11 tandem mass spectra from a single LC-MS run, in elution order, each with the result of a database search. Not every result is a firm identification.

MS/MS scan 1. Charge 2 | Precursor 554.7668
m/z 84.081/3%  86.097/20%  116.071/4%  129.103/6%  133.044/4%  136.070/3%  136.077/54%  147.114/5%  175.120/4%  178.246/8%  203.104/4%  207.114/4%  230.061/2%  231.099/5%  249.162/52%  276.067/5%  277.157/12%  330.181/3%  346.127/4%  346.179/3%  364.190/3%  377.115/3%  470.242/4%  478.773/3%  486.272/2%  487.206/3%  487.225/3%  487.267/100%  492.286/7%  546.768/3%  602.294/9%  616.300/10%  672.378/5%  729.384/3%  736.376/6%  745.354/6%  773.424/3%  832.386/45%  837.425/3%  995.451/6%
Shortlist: not identified

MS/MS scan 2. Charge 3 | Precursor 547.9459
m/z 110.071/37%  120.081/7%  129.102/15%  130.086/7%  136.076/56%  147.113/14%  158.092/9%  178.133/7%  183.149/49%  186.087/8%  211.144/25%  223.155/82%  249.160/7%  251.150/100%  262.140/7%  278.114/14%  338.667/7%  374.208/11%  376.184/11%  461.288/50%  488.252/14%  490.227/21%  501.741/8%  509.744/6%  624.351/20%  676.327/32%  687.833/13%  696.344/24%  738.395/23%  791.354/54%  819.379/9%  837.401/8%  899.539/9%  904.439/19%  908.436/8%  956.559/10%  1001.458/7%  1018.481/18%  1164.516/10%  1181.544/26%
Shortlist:
- HLPIYNLDK[+58.0055]NNDK [75%]
Assigned peaks:
m/z 110.071/37%(imm. H)  120.081/7%(?)  129.102/15%(y1-H2O)  130.086/7%(y1-NH3)  136.076/56%(imm. Y)  147.113/14%(y1)  158.092/9%(?)  178.133/7%(?)  183.149/49%(int(LP-CO))  186.087/8%(?)  211.144/25%(int(LP))  223.155/82%(a2)  249.160/7%(?)  251.150/100%(b2)  262.140/7%(y2)  278.114/14%(int(YN))  338.667/7%(y5++)  374.208/11%(int(PIY))  376.184/11%(y3)  461.288/50%(b4)  488.252/14%(int(PIYN))  490.227/21%(y4)  501.741/8%(?)  509.744/6%(y8++)  624.351/20%(b5)  676.327/32%(y5)  687.833/13%(y11-NH3++)  696.344/24%(y11++)  738.395/23%(b6)  791.354/54%(y6)  819.379/9%(?)  837.401/8%(?)  899.539/9%(?)  904.439/19%(y7)  908.436/8%(?)  956.559/10%(?)  1001.458/7%(y8-NH3)  1018.481/18%(y8)  1164.516/10%(y9-NH3)  1181.544/26%(y9)

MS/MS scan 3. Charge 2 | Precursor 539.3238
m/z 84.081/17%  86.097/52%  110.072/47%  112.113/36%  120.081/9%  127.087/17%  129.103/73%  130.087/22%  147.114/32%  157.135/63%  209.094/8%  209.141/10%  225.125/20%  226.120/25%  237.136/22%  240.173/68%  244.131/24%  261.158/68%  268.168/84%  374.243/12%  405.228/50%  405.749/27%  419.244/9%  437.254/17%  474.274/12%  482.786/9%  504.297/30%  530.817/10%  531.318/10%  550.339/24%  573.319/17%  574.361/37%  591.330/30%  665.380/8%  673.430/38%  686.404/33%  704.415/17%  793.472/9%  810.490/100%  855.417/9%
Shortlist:
- [+26.0157]-IQHVSLINK [85%]
Modified residues: an acetaldehyde adduct on the N-terminus
Precursor mass error: -1.1 ppm
Assigned peaks:
m/z 84.081/17%(imm. K-NH3)  86.097/52%(imm. L/I)  110.072/47%(imm. H)  112.113/36%(a1)  120.081/9%(?)  127.087/17%(?)  129.103/73%(y1-H2O)  130.087/22%(y1-NH3)  147.114/32%(y1)  157.135/63%(?)  209.094/8%(?)  209.141/10%(int(HV-CO))  225.125/20%(?)  226.120/25%(?)  237.136/22%(int(HV))  240.173/68%(a2)  244.131/24%(y2-NH3)  261.158/68%(y2)  268.168/84%(b2)  374.243/12%(y3)  405.228/50%(b3)  405.749/27%(y7++)  419.244/9%(?)  437.254/17%(int(HVSL))  474.274/12%(?)  482.786/9%(?)  504.297/30%(b4)  530.817/10%(precursor-NH3++)  531.318/10%(precursor-NH3++ M+1)  550.339/24%(?)  573.319/17%(b5-H2O)  574.361/37%(y5)  591.330/30%(b5)  665.380/8%(?)  673.430/38%(y6)  686.404/33%(b6-H2O)  704.415/17%(b6)  793.472/9%(?)  810.490/100%(y7)  855.417/9%(?)

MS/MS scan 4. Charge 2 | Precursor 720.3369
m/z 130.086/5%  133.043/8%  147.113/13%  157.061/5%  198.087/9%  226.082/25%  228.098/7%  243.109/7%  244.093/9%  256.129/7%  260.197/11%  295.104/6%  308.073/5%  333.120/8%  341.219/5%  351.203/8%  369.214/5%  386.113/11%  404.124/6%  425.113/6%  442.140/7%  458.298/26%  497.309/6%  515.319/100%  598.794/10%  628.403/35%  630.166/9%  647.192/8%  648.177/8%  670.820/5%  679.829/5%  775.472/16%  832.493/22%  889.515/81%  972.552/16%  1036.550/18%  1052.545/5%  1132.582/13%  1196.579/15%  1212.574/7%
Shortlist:
- [+42.0106]-SNC[+57.0215]M[+15.9949]GGFIGPTIK [80%]
Assigned peaks:
m/z 130.086/5%(y1-NH3)  133.043/8%(imm. C(cam))  147.113/13%(y1)  157.061/5%(?)  198.087/9%(?)  226.082/25%(b2-H2O)  228.098/7%(?)  243.109/7%(?)  244.093/9%(b2)  256.129/7%(int(GPT))  260.197/11%(y2)  295.104/6%(?)  308.073/5%(int(C[+57.0215]M[+15.9949]))  333.120/8%(?)  341.219/5%(?)  351.203/8%(?)  369.214/5%(int(IGPT))  386.113/11%(b3-H2O)  404.124/6%(b3)  425.113/6%(?)  442.140/7%(?)  458.298/26%(y4)  497.309/6%(y5-H2O)  515.319/100%(y5)  598.794/10%(y11++)  628.403/35%(y6)  630.166/9%(?)  647.192/8%(b6-H2O)  648.177/8%(b6-NH3)  670.820/5%(?)  679.829/5%(?)  775.472/16%(y7)  832.493/22%(y8)  889.515/81%(y9)  972.552/16%(y10-CH4SO)  1036.550/18%(y10)  1052.545/5%(?)  1132.582/13%(y11-CH4SO)  1196.579/15%(y11)  1212.574/7%(?)

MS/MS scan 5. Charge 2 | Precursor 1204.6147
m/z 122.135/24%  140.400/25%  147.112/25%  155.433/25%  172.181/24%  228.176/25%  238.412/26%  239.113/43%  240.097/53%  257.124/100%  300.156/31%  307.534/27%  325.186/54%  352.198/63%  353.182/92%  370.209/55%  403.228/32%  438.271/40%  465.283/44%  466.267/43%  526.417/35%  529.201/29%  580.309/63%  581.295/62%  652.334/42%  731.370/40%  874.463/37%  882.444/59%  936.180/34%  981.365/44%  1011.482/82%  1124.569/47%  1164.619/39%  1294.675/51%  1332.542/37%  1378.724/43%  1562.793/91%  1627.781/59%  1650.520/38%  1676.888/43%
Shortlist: not identified

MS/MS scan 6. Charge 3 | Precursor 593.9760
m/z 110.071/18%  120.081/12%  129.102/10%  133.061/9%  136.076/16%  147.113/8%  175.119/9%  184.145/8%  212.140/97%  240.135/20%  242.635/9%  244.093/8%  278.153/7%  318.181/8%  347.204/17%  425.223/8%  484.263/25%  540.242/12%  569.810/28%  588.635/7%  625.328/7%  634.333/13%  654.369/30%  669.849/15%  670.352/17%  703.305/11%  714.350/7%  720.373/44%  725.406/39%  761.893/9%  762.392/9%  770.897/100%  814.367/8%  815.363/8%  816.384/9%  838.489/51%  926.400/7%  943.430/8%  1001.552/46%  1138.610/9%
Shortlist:
- [+26.0157]-NVTTAEHYLAGIHATR [85%]
Modified residues: an acetaldehyde adduct on the N-terminus
Precursor mass error: -0.1 ppm
Assigned peaks:
m/z 110.071/18%(imm. H)  120.081/12%(?)  129.102/10%(?)  133.061/9%(?)  136.076/16%(imm. Y)  147.113/8%(?)  175.119/9%(y1)  184.145/8%(?)  212.140/97%(a2)  240.135/20%(b2)  242.635/9%(y4++)  244.093/8%(?)  278.153/7%(?)  318.181/8%(?)  347.204/17%(y3)  425.223/8%(?)  484.263/25%(y4)  540.242/12%(?)  569.810/28%(y10++)  588.635/7%(?)  625.328/7%(y11-H2O++)  634.333/13%(y11++)  654.369/30%(y6)  669.849/15%(y12++)  670.352/17%(y12++ M+1)  703.305/11%(?)  714.350/7%(?)  720.373/44%(y13++)  725.406/39%(y7)  761.893/9%(y14-H2O++)  762.392/9%(y14-NH3++)  770.897/100%(y14++)  814.367/8%(?)  815.363/8%(?)  816.384/9%(?)  838.489/51%(y8)  926.400/7%(?)  943.430/8%(?)  1001.552/46%(y9)  1138.610/9%(y10)

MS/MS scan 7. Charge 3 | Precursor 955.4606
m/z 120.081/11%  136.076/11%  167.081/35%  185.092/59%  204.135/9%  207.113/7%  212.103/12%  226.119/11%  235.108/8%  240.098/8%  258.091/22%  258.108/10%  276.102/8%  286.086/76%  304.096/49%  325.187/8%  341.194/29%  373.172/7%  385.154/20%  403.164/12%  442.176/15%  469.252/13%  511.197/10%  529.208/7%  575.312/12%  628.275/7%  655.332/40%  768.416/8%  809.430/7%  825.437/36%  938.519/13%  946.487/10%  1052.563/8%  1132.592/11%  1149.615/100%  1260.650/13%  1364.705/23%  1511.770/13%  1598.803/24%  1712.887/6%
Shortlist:
- [+43.0058]-EMVGSVEQYSLSFSQPNLGIWQHGK [70%]
Assigned peaks:
m/z 120.081/11%(imm. F)  136.076/11%(imm. Y)  167.081/35%(?)  185.092/59%(?)  204.135/9%(y2)  207.113/7%(int(SF-CO))  212.103/12%(int(PN))  226.119/11%(int(QP))  235.108/8%(int(SF))  240.098/8%(int(EQ-H2O))  258.091/22%(?)  258.108/10%(int(EQ))  276.102/8%(a2)  286.086/76%(b2-H2O)  304.096/49%(b2)  325.187/8%(int(PNL))  341.194/29%(y3)  373.172/7%(int(GSVE))  385.154/20%(b3-H2O)  403.164/12%(b3)  442.176/15%(b4-H2O)  469.252/13%(y4)  511.197/10%(?)  529.208/7%(b5-H2O)  575.312/12%(y10++)  628.275/7%(b6-H2O)  655.332/40%(y5)  768.416/8%(y6)  809.430/7%(?)  825.437/36%(y7)  938.519/13%(y8)  946.487/10%(?)  1052.563/8%(y9)  1132.592/11%(y10-NH3)  1149.615/100%(y10)  1260.650/13%(y11-NH3)  1364.705/23%(y12)  1511.770/13%(y13)  1598.803/24%(y14)  1712.887/6%(?)

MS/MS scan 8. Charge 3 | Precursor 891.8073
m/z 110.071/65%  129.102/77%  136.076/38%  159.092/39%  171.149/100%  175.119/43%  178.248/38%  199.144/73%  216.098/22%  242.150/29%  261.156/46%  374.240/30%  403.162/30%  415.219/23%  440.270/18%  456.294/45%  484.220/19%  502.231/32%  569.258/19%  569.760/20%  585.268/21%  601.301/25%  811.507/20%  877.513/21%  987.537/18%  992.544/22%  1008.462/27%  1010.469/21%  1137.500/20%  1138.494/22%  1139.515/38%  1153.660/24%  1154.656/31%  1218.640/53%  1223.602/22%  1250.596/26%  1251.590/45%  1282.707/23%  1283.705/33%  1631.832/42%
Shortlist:
- VVTDWVTIKPNTTPEN[+0.9840]YNILIGGK [85%]
Modified residues: deamidation on N16
Precursor mass error: -2.3 ppm
Assigned peaks:
m/z 110.071/65%(?)  129.102/77%(y1-H2O)  136.076/38%(imm. Y)  159.092/39%(imm. W)  171.149/100%(a2)  175.119/43%(?)  178.248/38%(?)  199.144/73%(b2)  216.098/22%(?)  242.150/29%(?)  261.156/46%(y3)  374.240/30%(y4)  403.162/30%(int(TDW))  415.219/23%(b4)  440.270/18%(?)  456.294/45%(?)  484.220/19%(?)  502.231/32%(int(VTDW))  569.258/19%(?)  569.760/20%(?)  585.268/21%(?)  601.301/25%(b5)  811.507/20%(?)  877.513/21%(y8)  987.537/18%(y18++)  992.544/22%(y9)  1008.462/27%(?)  1010.469/21%(?)  1137.500/20%(?)  1138.494/22%(?)  1139.515/38%(?)  1153.660/24%(?)  1154.656/31%(?)  1218.640/53%(y11)  1223.602/22%(?)  1250.596/26%(?)  1251.590/45%(?)  1282.707/23%(?)  1283.705/33%(?)  1631.832/42%(y15)

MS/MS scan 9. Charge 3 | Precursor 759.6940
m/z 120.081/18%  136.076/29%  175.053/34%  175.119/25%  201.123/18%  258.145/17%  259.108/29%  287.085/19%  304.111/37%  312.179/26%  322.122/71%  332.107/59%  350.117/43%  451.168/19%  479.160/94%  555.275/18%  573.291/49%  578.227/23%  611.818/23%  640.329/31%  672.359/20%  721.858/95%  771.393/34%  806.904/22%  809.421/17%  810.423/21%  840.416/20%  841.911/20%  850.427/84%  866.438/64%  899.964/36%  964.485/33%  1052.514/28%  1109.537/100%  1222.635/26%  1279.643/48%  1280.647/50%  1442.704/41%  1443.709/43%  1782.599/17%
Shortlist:
- [+42.0106]-C[+57.0215]FEVSAVYGLGWGHVFNHR [85%]
Modified residues: acetylation on the N-terminus and carbamidomethylation on C1
Precursor mass error: +0.7 ppm
Assigned peaks:
m/z 120.081/18%(imm. F)  136.076/29%(imm. Y)  175.053/34%(a1)  175.119/25%(y1)  201.123/18%(?)  258.145/17%(int(VSA))  259.108/29%(?)  287.085/19%(?)  304.111/37%(?)  312.179/26%(y2)  322.122/71%(a2)  332.107/59%(b2-H2O)  350.117/43%(b2)  451.168/19%(a3)  479.160/94%(b3)  555.275/18%(y9++)  573.291/49%(y4)  578.227/23%(b4)  611.818/23%(y10++)  640.329/31%(y11++)  672.359/20%(y5)  721.858/95%(y12++)  771.393/34%(y13++)  806.904/22%(y14++)  809.421/17%(y6)  810.423/21%(?)  840.416/20%(?)  841.911/20%(y15-NH3++)  850.427/84%(y15++)  866.438/64%(y7)  899.964/36%(y16++)  964.485/33%(y17++)  1052.514/28%(y8)  1109.537/100%(y9)  1222.635/26%(y10)  1279.643/48%(y11)  1280.647/50%(y11 M+1)  1442.704/41%(y12)  1443.709/43%(y12 M+1)  1782.599/17%(?)

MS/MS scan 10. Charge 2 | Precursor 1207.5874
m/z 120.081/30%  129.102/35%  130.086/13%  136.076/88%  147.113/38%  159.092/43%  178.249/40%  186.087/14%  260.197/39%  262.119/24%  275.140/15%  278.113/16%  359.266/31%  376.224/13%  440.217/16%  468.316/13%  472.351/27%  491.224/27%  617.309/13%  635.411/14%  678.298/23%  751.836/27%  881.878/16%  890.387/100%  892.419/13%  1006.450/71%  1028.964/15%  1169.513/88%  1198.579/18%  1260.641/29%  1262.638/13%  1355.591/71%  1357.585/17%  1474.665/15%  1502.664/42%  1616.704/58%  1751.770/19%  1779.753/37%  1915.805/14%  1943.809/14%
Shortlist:
- [+42.0106]-EYRPTTTDYWFNYYLVLK [60%]
Assigned peaks:
m/z 120.081/30%(imm. F)  129.102/35%(y1-H2O)  130.086/13%(y1-NH3)  136.076/88%(imm. Y)  147.113/38%(y1)  159.092/43%(imm. W)  178.249/40%(?)  186.087/14%(?)  260.197/39%(y2)  262.119/24%(int(FN))  275.140/15%(?)  278.113/16%(int(NY))  359.266/31%(y3)  376.224/13%(int(YLV))  440.217/16%(int(YYL))  468.316/13%(?)  472.351/27%(y4)  491.224/27%(b3)  617.309/13%(?)  635.411/14%(y5)  678.298/23%(b10++)  751.836/27%(b11++)  881.878/16%(b13-NH3++)  890.387/100%(b13++)  892.419/13%(?)  1006.450/71%(b8)  1028.964/15%(?)  1169.513/88%(b9)  1198.579/18%(precursor-H2O++)  1260.641/29%(?)  1262.638/13%(?)  1355.591/71%(b10)  1357.585/17%(?)  1474.665/15%(a11)  1502.664/42%(b11)  1616.704/58%(b12)  1751.770/19%(a13)  1779.753/37%(b13)  1915.805/14%(?)  1943.809/14%(?)

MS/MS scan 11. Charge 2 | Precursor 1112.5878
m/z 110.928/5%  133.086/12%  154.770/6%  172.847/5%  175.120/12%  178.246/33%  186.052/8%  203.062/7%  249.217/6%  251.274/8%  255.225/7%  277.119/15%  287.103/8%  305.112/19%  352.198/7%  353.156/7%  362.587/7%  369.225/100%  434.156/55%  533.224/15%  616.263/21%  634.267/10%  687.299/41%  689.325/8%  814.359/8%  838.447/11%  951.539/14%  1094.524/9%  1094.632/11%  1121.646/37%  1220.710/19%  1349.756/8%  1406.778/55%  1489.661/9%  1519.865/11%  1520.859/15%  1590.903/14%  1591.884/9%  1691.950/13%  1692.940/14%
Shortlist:
- [+42.0106]-DFEVTALGEVGLLNNQIPPR [85%]
Modified residues: acetylation on the N-terminus
Precursor mass error: +3.4 ppm
Assigned peaks:
m/z 110.928/5%(?)  133.086/12%(?)  154.770/6%(?)  172.847/5%(?)  175.120/12%(y1)  178.246/33%(?)  186.052/8%(?)  203.062/7%(?)  249.217/6%(?)  251.274/8%(?)  255.225/7%(?)  277.119/15%(a2)  287.103/8%(b2-H2O)  305.112/19%(b2)  352.198/7%(y3-NH3)  353.156/7%(?)  362.587/7%(?)  369.225/100%(y3)  434.156/55%(b3)  533.224/15%(b4)  616.263/21%(b5-H2O)  634.267/10%(b5)  687.299/41%(b6-H2O)  689.325/8%(?)  814.359/8%(?)  838.447/11%(y7)  951.539/14%(y8)  1094.524/9%(?)  1094.632/11%(?)  1121.646/37%(y10)  1220.710/19%(y11)  1349.756/8%(y12)  1406.778/55%(y13)  1489.661/9%(?)  1519.865/11%(y14)  1520.859/15%(y14 M+1)  1590.903/14%(y15)  1591.884/9%(?)  1691.950/13%(y16)  1692.940/14%(y16 M+1)

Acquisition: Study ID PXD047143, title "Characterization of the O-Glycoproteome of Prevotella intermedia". Species of origin: Prevotella intermedia ATCC 25611 = DSM 20706. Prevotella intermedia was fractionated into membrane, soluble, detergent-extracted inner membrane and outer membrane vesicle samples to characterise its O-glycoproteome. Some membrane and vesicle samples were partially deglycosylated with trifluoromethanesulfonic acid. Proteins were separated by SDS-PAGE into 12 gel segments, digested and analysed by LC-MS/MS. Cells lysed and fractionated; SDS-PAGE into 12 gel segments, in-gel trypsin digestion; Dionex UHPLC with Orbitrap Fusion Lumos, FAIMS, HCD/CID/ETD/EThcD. Experimental condition: strain: ATCC 25611. The digestion used trypsin. Source instrument: Orbitrap Fusion Lumos.